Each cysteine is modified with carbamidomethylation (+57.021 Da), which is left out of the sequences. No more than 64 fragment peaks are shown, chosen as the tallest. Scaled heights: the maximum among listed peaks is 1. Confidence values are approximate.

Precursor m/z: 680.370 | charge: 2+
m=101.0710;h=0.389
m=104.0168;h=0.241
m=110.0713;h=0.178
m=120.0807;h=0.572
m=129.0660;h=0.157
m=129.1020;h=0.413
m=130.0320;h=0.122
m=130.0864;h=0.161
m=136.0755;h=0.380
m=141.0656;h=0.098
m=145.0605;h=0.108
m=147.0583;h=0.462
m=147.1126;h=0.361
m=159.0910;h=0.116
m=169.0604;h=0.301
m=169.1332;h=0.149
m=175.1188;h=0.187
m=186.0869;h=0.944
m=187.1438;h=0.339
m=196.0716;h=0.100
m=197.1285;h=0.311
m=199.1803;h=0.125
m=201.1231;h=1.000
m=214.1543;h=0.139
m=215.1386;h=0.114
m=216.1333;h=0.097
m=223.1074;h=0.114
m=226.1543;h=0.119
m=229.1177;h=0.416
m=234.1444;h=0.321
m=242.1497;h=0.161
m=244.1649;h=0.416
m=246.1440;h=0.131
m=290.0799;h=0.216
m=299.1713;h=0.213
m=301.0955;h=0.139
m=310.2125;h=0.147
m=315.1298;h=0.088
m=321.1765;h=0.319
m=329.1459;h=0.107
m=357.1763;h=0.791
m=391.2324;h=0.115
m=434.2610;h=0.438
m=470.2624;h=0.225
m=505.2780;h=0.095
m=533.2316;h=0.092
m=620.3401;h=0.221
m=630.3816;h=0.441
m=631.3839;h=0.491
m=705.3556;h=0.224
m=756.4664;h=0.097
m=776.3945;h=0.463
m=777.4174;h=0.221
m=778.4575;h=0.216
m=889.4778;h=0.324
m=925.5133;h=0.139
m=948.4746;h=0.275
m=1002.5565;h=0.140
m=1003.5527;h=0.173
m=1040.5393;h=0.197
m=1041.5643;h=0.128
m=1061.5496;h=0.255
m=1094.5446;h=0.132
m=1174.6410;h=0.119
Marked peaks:
147.1126 → y1
234.1444 → y2
434.2610 → y4
620.3401 → y5
948.4746 → y8
1061.5496 → y9
1174.6410 → y10
186.0869 → b2
299.1713 → b3
129.1020 → y1-H2O
130.0864 → y1-NH3
216.1333 → y2-H2O
169.0604 → b2-NH3
329.1459 → int NDV
101.0710 → immonium Q
159.0910 → immonium W
Proposed sequence: GQILNDVWSLSK
How sure: 99%
Mods: none | Chemical formula: C61H98N16O19 | Matched intensity: 29% | Backbone bonds with an ion: 7 of 11 | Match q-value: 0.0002 | Organism: Mytilus edulis | Neutral mass: 1358.725 Da | Stretches of unproven order: G1-Q2, N5-V7, S9-L10

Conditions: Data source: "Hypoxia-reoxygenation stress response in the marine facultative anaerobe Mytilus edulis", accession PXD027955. The origin of the sample is Mytilus edulis. Digestion enzyme: trypsin. Instrument: Q Exactive.